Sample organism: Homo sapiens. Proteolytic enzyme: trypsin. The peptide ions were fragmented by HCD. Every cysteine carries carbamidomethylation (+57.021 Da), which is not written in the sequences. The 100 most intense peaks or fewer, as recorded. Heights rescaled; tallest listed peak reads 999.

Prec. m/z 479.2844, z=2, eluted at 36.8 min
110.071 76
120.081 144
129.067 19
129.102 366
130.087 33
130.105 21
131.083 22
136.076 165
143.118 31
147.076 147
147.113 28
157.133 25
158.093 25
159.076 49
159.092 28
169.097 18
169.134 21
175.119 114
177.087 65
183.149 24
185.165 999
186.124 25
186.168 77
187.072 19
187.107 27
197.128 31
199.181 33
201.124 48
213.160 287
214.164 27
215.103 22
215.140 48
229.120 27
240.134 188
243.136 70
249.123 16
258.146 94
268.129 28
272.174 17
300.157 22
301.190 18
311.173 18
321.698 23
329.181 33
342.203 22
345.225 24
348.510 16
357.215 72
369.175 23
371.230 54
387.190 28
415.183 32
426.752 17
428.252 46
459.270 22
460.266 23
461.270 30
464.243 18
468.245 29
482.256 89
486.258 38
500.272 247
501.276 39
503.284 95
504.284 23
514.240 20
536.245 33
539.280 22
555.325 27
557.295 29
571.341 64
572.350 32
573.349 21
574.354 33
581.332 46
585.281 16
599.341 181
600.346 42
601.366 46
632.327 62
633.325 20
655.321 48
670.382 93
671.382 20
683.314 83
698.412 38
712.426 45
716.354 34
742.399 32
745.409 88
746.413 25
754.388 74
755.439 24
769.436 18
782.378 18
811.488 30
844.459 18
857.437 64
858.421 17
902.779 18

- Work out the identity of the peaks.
  129.067 y1-H2O
147.076 y1
229.120 y2-NH3
240.134 b2-H2O
258.146 b2
342.203 y3-NH3
357.215 b3
468.245 b4-H2O
486.258 b4
581.332 b5-H2O
599.341 b5
600.346 b5 13C
601.366 y5
712.426 b6
811.488 b7

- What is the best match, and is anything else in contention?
  KEVELIVQ - 98%

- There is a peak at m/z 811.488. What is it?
  The peak at m/z 811.488 is the ion b7, which here means the first 7 residues (KEVELIV), charge 1+.

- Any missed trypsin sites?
  It contains 1, located after K1.

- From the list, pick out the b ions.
  b2, b3, b4, b5, b6 and b7.

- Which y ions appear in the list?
  y1 and y5.